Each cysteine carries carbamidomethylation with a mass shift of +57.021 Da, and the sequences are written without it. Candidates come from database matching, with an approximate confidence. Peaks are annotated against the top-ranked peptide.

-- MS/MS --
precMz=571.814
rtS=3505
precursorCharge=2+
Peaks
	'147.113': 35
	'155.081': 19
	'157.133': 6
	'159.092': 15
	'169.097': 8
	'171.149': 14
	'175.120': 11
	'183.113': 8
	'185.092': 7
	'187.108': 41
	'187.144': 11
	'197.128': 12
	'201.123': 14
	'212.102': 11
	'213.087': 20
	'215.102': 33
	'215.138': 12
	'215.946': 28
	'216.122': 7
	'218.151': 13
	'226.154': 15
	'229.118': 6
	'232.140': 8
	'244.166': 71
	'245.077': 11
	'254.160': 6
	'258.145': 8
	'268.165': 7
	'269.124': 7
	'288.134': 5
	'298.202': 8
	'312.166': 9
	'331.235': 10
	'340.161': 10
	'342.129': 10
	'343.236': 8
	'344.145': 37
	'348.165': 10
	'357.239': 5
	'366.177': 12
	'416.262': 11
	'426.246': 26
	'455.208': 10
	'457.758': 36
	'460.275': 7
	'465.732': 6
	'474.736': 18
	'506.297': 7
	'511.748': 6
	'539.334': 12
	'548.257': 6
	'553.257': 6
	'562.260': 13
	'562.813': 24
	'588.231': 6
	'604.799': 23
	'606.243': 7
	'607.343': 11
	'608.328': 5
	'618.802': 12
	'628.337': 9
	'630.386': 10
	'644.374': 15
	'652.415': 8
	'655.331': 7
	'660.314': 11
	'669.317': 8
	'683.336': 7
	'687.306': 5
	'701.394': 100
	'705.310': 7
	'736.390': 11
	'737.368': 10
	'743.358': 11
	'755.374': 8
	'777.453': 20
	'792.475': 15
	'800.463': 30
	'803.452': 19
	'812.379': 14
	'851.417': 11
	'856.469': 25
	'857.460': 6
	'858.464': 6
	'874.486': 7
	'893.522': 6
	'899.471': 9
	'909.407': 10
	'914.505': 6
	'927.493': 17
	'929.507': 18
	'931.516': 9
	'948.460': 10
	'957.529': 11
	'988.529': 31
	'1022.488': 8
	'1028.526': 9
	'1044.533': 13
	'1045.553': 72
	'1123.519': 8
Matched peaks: 147.11 y1 +K, 630.39 y5, 777.45 y6 +F, 914.51 y7 +H, 457.76 y7++, 229.12 b2 +EV, 366.18 b3 +H, 755.37 b6 +FLE, 258.15 y2-NH3, 348.17 b3-H2O, 608.33 b5-H2O, 737.37 b6-H2O, 201.12 a2, 562.81 precursor-H2O++
Best match: EVHFLELQK
Assignment confidence: good
Elemental formula: C53H83N13O15; Bond coverage: 5 of 8; From protein: Nuclear mitotic apparatus protein 1 (NUMA1, A0ABI0P0E9); Residues: 178-186; Protein's organism: Bos taurus; Observed mass: 1141.613 Da; Order not shown by the fragments: E1-V2, L5-E6, L7-Q8

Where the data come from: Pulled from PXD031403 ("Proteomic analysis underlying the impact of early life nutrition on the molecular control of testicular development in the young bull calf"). The sample material stems from Bos taurus. For digestion, trypsin was used. Recorded with HCD fragmentation (instrument: Q Exactive).